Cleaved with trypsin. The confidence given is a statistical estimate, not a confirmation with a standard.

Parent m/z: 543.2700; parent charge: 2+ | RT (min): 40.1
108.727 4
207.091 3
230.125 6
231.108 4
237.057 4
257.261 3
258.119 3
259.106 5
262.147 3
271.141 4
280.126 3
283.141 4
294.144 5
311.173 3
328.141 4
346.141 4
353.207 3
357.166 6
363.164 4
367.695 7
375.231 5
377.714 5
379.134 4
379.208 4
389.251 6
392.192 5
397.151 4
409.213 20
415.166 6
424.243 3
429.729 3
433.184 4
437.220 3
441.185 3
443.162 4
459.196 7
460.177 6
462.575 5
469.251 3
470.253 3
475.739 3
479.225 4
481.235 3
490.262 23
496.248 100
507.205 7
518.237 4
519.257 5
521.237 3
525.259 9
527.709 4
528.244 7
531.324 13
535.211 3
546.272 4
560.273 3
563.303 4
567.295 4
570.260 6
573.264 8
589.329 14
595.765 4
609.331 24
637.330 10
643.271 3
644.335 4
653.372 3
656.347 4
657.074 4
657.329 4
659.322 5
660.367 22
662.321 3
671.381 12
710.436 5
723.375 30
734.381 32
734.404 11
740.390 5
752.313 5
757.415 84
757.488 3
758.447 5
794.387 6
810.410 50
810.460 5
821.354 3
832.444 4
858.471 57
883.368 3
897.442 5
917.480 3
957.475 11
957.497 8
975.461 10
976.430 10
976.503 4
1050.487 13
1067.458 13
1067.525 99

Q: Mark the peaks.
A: y2 = 262.147 | y3 = 409.213 | y4 = 496.248 | y5 = 609.331 | y6 = 723.375 | y7 = 810.410 | y8 = 957.475 | b3 = 363.164 | y3-NH3 = 392.192 | y4-NH3 = 479.225 | b2-H2O = 258.119 | b2-NH3 = 259.106 | b3-NH3 = 346.141 | b4-H2O = 459.196 | b4-NH3 = 460.177 | b5-NH3 = 573.264 | b6-H2O = 659.322

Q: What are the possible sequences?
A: QFSNISFSR
Conf.: 0.99